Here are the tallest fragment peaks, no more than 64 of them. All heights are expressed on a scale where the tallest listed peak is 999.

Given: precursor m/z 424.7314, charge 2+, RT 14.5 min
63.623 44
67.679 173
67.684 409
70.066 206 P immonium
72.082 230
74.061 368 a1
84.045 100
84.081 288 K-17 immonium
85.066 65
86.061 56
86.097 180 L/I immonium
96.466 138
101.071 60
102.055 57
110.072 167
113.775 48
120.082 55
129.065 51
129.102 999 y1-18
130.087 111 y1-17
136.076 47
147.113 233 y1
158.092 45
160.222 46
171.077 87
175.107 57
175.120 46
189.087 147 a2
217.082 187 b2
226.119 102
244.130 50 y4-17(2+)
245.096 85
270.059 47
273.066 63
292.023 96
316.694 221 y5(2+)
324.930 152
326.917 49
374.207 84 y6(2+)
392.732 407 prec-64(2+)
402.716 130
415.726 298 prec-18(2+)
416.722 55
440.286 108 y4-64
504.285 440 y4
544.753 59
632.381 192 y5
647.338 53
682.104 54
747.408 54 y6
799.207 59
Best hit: TDKPM[+15.9949]LK - probable, 95%
Modifications: oxidation on M5
Chemical formula: C36H65N9O12S
Error: +1.1 ppm
Cleavages seen: 4 of 6
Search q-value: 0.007
Observed mass: 847.448 Da

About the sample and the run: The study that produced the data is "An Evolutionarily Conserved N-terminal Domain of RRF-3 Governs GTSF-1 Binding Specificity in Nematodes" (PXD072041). The study's record names Caenorhabditis briggsae and Pristionchus pacificus. Experimental condition: material: whole animals (gravid adults); genotype: wild type; treatment: IgG control (rabbit IgG); time: adult; extract: immunoprecipitation. Digestion enzyme: trypsin. Acquisition: HCD on Q Exactive Plus.